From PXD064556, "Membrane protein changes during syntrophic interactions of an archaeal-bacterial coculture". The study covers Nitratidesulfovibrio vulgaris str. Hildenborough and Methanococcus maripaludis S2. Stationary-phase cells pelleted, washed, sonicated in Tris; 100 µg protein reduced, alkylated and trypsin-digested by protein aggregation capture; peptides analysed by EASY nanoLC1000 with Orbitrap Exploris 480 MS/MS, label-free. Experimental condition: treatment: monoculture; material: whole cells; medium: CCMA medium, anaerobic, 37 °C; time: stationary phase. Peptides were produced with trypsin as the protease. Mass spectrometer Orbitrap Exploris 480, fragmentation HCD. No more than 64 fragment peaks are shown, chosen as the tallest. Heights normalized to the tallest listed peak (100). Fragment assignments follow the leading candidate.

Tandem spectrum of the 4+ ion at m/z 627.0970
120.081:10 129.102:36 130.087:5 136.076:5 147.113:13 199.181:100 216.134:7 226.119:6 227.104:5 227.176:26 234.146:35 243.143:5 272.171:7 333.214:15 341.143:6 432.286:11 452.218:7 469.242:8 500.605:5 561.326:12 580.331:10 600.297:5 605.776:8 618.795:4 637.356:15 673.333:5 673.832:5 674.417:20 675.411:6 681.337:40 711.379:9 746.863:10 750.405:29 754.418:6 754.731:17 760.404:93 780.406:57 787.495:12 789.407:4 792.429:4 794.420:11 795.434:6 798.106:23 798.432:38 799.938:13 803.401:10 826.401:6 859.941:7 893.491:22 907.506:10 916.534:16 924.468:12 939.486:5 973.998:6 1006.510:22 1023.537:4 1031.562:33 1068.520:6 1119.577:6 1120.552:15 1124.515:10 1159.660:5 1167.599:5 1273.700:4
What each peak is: 147.113 is y1, 234.146 is y2, 333.214 is y3, 432.286 is y4, 561.326 is y5, 674.417 is y6, 787.495 is y7, 916.534 is y8, 1031.562 is y9, 1159.660 is y10, 580.331 is y10++, 1273.700 is y11, 637.356 is y11++, 750.405 is y13++, 500.605 is y13+++, 799.938 is y14++, 711.379 is y18+++, 760.404 is y19+++, 798.106 is y20+++, 227.176 is b2, 907.506 is b7, 859.941 is b14++, 129.102 is y1-H2O, 130.087 is y1-NH3, 216.134 is y2-H2O, 199.181 is a2, 227.104 is internal PE, 469.242 is internal PENK, 120.081 is imm(F), 136.076 is imm(Y)
Leading candidate: IIFYRVDVPENKDEILEVVSK
Confidence: 99%
Modified residues: none; Elemental formula: C115H185N27O35; Monoisotopic mass: 2504.3526 Da; Error: +2.5 ppm; Backbone bonds with an ion: 16 of 20; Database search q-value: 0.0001; From protein: DNA-directed RNA polymerase subunit Rpo4 (rpoF, Q6M126); Position in protein: 85-105; Taxon: Methanococcus maripaludis; Order taken from the database: Y4-D7, P9-E10